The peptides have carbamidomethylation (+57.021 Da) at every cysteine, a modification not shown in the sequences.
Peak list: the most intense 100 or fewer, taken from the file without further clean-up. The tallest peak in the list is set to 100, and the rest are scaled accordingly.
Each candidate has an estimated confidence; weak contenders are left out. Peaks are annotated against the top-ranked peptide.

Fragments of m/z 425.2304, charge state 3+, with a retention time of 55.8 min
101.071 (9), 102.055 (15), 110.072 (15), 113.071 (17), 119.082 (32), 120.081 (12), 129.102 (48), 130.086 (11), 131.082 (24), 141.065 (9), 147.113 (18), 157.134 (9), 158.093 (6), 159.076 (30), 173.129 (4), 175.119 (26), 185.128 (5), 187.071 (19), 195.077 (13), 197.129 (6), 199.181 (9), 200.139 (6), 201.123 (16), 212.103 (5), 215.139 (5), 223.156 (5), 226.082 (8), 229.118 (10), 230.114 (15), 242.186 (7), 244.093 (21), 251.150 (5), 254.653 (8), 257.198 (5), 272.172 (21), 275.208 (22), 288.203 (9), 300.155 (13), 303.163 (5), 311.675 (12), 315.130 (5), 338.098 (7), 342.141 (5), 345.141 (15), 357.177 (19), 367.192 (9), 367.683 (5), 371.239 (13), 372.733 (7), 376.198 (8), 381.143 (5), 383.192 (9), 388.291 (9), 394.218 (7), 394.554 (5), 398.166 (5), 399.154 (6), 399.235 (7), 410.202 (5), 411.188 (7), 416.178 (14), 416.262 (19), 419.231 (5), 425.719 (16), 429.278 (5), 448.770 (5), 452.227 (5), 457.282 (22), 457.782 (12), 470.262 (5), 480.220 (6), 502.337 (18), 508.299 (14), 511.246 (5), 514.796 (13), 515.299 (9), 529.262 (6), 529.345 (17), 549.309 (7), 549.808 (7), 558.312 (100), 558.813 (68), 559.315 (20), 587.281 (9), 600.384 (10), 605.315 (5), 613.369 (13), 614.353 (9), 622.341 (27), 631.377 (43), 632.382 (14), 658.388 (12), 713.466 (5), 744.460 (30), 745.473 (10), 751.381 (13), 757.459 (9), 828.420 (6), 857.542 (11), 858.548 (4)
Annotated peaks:
175.119 → y1 +R
288.203 → y2 +L
416.262 → y3 +Q
529.345 → y4 +I
658.388 → y5 +E
757.459 → y6 +V
457.282 → y7 2+ +R
514.796 → y8 2+ +D
558.312 → y9 2+ +S
159.076 → b2 +GT
158.093 → y1-NH3
399.235 → y3-NH3
448.770 → y7-NH3 2+
549.309 → y9-H2O 2+
141.065 → b2-H2O
131.082 → a2
419.231 → precursor-H2O 3+
470.262 → int(VEIQ)
101.071 → imm Q
102.055 → imm E
457.782 → y7 2+ 13C
515.299 → y8 2+ 13C
549.808 → y9-H2O 2+ 13C
558.813 → y9 2+ 13C
559.315 → y9 2+ 13C2
Suggested sequence: GTSDRVEIQLR
Certainty: 90%
Modifications: none; Elemental formula: C52H92N18O19; Error: -7.2 ppm; Bonds covered: 9 of 10; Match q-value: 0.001; Measured neutral mass: 1272.669 Da

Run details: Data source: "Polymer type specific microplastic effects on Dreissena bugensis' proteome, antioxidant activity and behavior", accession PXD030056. The biological material was derived from Dreissena rostriformis bugensis. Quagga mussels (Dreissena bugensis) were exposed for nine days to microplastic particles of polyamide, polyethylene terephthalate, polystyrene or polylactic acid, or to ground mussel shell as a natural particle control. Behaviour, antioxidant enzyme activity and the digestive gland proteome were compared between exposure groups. Recorded for this sample: material: digestive gland. The digest was prepared with trypsin. Data were collected on Q Exactive HF-X.